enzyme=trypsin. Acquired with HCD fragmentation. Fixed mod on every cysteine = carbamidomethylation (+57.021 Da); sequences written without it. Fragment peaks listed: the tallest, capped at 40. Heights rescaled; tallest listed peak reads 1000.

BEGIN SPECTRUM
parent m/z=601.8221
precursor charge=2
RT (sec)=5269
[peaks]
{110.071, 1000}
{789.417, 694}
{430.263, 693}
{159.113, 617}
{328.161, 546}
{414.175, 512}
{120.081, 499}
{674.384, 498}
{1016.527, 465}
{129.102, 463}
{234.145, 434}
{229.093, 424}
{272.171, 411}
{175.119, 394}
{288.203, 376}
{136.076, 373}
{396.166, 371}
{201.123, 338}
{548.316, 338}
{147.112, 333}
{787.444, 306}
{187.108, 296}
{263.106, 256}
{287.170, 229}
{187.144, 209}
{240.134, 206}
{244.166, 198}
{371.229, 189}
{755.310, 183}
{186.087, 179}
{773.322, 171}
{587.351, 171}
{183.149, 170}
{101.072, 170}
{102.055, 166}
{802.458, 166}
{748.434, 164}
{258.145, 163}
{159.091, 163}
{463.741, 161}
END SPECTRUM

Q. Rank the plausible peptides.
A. SVNDLSALDLR
How sure: almost certain, 98%

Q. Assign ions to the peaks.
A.
- 159.113: a(2)
- 175.119: y(1)
- 187.108: b(2)
- 288.203: y(2)
- 587.351: y(5)
- 674.384: y(6)
- 1016.527: y(9)

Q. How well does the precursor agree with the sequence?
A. Expected m/z 601.8224; deviation -0.5 ppm.

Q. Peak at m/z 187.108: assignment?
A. The peak at m/z 187.108 is the ion b(2), which here means the first 2 residues (SV), charge 1+.

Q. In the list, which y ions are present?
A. y1, y2, y5, y6 and y9.